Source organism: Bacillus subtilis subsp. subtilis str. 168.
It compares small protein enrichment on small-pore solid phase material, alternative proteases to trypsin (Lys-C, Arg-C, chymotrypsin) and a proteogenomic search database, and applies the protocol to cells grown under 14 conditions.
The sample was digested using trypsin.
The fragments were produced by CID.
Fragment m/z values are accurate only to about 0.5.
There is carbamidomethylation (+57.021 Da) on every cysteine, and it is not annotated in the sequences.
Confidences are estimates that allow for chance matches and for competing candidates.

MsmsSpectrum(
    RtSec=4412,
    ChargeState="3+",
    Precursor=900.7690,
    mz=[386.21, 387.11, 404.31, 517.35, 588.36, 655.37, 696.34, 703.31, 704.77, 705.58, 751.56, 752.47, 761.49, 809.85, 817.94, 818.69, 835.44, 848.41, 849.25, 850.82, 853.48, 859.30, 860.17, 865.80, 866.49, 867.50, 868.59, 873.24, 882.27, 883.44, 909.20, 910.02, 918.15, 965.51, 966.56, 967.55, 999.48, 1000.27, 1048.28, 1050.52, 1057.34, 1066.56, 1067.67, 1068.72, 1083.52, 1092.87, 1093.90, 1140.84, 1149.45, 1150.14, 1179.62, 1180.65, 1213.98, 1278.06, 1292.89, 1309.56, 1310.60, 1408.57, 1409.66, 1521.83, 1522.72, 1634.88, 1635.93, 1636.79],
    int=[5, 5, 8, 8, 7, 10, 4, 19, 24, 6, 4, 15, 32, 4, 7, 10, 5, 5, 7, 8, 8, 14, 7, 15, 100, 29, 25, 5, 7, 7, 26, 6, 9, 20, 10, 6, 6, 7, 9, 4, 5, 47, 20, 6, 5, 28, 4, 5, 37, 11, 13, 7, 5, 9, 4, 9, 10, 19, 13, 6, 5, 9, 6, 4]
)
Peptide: FSDDSAETNVNEVLITVYDALQEK
How sure: 0.99
Modified residues: none
Molecular formula: C117H182N28O45
Cleavages seen: 13 of 23
Source protein: UPF0297 protein YrzL (yrzL, Q7WY61)
Protein positions: 12-35
Organism: Bacillus subtilis
Neutral mass: 2699.285 Da
Residues the ladder does not order: F1-T8, N9-V10, N11-E12, Q22-E23
Peaks accounted for:
- 386.21: y_3-H2O+
- 387.11: y_3-NH3+
- 404.31: y_3+
- 517.35: y_4+
- 588.36: y_5+
- 655.37: b_12++
- 703.31: y_6+
- 704.77: b_13++
- 848.41: y_7-H2O+
- 853.48: b_8+
- 866.49: y_7+
- 909.20: b_17-H2O++
- 918.15: b_17++
- 965.51: y_8+
- 966.56: y_8+ 13C
- 999.48: b_18++
- 1066.56: y_9+
- 1067.67: y_9+ 13C
- 1083.52: b_20-H2O++
- 1092.87: b_20++
- 1149.45: b_21++
- 1179.62: y_10+
- 1180.65: y_10+ 13C
- 1278.06: b_23++
- 1309.56: b_12+
- 1408.57: b_13+
- 1409.66: b_13+ 13C
- 1521.83: b_14+
- 1522.72: b_14+ 13C
- 1634.88: y_14+
- 1635.93: y_14+ 13C